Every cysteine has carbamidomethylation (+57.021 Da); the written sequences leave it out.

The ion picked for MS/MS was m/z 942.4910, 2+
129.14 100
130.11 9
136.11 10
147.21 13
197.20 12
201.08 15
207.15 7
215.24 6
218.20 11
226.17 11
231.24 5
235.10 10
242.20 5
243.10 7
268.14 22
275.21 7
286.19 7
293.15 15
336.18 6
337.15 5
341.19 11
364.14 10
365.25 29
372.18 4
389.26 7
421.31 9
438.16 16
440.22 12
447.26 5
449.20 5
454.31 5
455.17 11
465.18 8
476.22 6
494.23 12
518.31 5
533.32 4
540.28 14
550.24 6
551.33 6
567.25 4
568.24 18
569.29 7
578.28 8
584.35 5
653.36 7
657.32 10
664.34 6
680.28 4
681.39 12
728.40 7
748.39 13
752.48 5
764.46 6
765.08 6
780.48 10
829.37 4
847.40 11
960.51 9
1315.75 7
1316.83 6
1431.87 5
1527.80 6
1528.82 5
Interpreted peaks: y1-H2O (129.14); Y immonium (136.11); y1 (147.21); b2 (226.17); y2-NH3 (293.15); b3 (341.19); b4 (440.22); b5 (569.29); b6-H2O (680.28); b6-NH3 (681.39); y6-NH3 (728.40); y8 (960.51); y11 (1315.75); y11 isotope (1316.83)
Ranking:
1. QPDVEEILSKGQHLYK, 0.90
Chemical formula: C84H134N22O27; Calculated mass: 1882.9789 Da; Matched intensity: 35%; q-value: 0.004; Source protein: Dystrophin (DMD, P11532); Stretches of unproven order: Q1-P2, E6-L8, S9-Y15

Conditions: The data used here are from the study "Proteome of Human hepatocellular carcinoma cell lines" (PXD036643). Sample organism: Homo sapiens. Conditions of this sample: run type: fraction series; strain: HCCLM3; material: cultured cells; health: hepatocellular carcinoma; medium: DMEM with 10% fetal bovine serum; extract: whole-cell lysate tryptic peptides, high-pH reversed-phase fractionated; fraction: 3. The protease here was trypsin. Fragment spectra were generated by HCD and measured on Q Exactive HF. Fragment m/z values are accurate only to about 0.5.